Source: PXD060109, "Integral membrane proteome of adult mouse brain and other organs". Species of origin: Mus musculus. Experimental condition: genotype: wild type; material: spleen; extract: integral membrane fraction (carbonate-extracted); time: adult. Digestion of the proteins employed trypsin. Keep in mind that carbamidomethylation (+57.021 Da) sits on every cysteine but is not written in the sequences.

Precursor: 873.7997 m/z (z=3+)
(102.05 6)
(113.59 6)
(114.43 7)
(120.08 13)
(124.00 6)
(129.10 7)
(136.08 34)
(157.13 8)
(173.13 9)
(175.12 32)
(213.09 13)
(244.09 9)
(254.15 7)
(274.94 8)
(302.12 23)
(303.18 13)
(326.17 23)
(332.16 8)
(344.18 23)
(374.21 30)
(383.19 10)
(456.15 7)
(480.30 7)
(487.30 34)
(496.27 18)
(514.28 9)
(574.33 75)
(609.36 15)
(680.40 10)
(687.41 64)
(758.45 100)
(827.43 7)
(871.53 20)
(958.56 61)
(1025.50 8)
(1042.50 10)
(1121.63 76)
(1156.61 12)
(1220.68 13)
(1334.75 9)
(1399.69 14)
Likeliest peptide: ETILGLAESLEENVYSIALSLAQR
Match confidence: very strong, 99%
Formula: C115H191N29O40
Theoretical neutral mass: 2618.3803 Da
Backbone bonds with an ion: 15 of 23
From protein: Neuroblastoma amplified sequence (Nbas, E9Q411)
Position in protein: 1654-1677
Explained peaks: 102.05 (a1); 136.08 (imm Y); 175.12 (y1); 213.09 (b2-H2O); 244.09 (EN internal); 303.18 (y2); 326.17 (b3-H2O); 344.18 (b3); 374.21 (y3); 487.30 (y4); 496.27 (b5-H2O); 514.28 (b5); 574.33 (y5); 609.36 (b6-H2O); 680.40 (b7-H2O); 687.41 (y6); 758.45 (y7); 871.53 (y8); 958.56 (y9); 1121.63 (y10); 1156.61 (b11); 1220.68 (y11); 1334.75 (y12); 1399.69 (b13)